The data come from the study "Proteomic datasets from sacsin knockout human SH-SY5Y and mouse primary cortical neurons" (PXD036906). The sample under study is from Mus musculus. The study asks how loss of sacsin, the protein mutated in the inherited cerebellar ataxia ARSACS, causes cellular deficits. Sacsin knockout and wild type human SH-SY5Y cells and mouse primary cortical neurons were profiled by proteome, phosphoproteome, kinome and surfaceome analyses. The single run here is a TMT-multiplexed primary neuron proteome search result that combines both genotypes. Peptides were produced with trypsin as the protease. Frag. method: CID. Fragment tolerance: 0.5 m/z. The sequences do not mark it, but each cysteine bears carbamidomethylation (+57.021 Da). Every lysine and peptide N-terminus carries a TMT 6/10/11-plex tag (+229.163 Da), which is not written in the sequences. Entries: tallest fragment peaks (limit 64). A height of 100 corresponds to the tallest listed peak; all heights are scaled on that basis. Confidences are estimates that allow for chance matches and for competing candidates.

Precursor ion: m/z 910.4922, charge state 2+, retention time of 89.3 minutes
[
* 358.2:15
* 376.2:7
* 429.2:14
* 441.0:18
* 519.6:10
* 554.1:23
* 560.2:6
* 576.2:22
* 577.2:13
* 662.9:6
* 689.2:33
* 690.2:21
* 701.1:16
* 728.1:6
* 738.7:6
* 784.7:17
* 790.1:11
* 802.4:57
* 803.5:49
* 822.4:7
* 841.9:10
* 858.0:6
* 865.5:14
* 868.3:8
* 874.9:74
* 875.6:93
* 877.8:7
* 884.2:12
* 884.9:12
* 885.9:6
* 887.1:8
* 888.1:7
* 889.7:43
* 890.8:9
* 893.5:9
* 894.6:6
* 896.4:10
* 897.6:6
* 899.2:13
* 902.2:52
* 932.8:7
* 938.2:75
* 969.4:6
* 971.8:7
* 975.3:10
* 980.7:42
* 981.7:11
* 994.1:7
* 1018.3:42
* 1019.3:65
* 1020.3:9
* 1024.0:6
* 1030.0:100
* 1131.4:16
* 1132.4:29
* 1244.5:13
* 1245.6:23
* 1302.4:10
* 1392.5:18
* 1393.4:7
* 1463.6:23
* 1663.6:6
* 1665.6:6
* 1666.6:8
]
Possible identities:
- QAFLLPICEAAAMR - 99%
PTMs: only the fixed ones; Monoisotopic mass: 1818.9687 Da; From protein: Ral GTPase-activating protein subunit alpha-1 (Ralgapa1, Q6GYP7); Protein positions: 417-430; Taxon: Mus musculus; Precursor neutral mass: 1818.970 Da
Peak assignments:
[
* 358.2:15 <b1>
* 376.2:7 <?>
* 429.2:14 <b2>
* 441.0:18 <?>
* 519.6:10 <?>
* 554.1:23 <?>
* 560.2:6 <?>
* 576.2:22 <b3>
* 577.2:13 <?>
* 662.9:6 <?>
* 689.2:33 <b4>
* 690.2:21 <?>
* 701.1:16 <?>
* 728.1:6 <?>
* 738.7:6 <?>
* 784.7:17 <?>
* 790.1:11 <y7-H2O>
* 802.4:57 <b5>
* 803.5:49 <?>
* 822.4:7 <?>
* 841.9:10 <?>
* 858.0:6 <?>
* 865.5:14 <?>
* 868.3:8 <?>
* 874.9:74 <?>
* 875.6:93 <?>
* 877.8:7 <?>
* 884.2:12 <?>
* 884.9:12 <?>
* 885.9:6 <?>
* 887.1:8 <?>
* 888.1:7 <?>
* 889.7:43 <?>
* 890.8:9 <?>
* 893.5:9 <?>
* 894.6:6 <?>
* 896.4:10 <?>
* 897.6:6 <?>
* 899.2:13 <b6>
* 902.2:52 <parent-NH3^2>
* 932.8:7 <?>
* 938.2:75 <?>
* 969.4:6 <?>
* 971.8:7 <?>
* 975.3:10 <?>
* 980.7:42 <?>
* 981.7:11 <?>
* 994.1:7 <?>
* 1018.3:42 <y9>
* 1019.3:65 <?>
* 1020.3:9 <?>
* 1024.0:6 <?>
* 1030.0:100 <?>
* 1131.4:16 <y10>
* 1132.4:29 <?>
* 1244.5:13 <y11>
* 1245.6:23 <?>
* 1302.4:10 <?>
* 1392.5:18 <?>
* 1393.4:7 <?>
* 1463.6:23 <?>
* 1663.6:6 <?>
* 1665.6:6 <?>
* 1666.6:8 <?>
]